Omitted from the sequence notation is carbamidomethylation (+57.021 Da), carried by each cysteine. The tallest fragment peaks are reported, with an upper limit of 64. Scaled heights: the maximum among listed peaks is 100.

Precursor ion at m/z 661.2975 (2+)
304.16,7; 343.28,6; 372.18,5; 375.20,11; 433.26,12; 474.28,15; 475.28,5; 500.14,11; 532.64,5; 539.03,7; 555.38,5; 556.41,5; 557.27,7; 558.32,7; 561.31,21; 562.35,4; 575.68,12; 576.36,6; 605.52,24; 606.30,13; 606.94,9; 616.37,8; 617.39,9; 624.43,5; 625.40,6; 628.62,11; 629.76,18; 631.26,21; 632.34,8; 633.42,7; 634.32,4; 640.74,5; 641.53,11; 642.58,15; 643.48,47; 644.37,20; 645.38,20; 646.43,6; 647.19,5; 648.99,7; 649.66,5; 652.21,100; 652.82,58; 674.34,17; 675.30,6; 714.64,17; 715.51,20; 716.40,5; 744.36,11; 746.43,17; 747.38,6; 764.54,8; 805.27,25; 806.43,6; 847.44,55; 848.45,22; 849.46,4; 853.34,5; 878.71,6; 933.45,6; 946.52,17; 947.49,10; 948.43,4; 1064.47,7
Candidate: QEMQMLQEER
Posterior probability: 99%
Lower-ranked matches: nothing close
Modified residues: none | Monoisotopic mass: 1320.5802 Da | Error: +0.2 ppm | Share of listed intensity explained: 31% | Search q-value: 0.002 | Protein: Uncharacterized protein (CHLRE_12g525150v5, A0A2K3D4C3) | Location: 512-521 | Species: Chlamydomonas reinhardtii | Residues the ladder does not order: Q1-E2, E9-R10
Peak identities: 304.16 [y2]; 433.26 [y3]; 561.31 [y4]; 674.34 [y5]; 805.27 [y6]; 933.45 [y7]; 1064.47 [y8]; 372.18 [b3-NH3]; 500.14 [b4-NH3]; 631.26 [b5-NH3]; 744.36 [b6-NH3]; 652.21 [precursor-H2O²⁺]; 562.35 [y4 M+1]; 632.34 [b5-NH3 M+1]; 675.30 [y5 M+1]; 806.43 [y6 M+1]

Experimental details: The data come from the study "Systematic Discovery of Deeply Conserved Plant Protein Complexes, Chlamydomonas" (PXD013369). The sample was prepared from Chlamydomonas reinhardtii. The sample: run type: fraction series; material: whole cells; fraction: 50. Digestion was done with trypsin. Tandem mass spectra were obtained by CID. Low-resolution MS/MS; allow 0.5 m/z on fragment masses.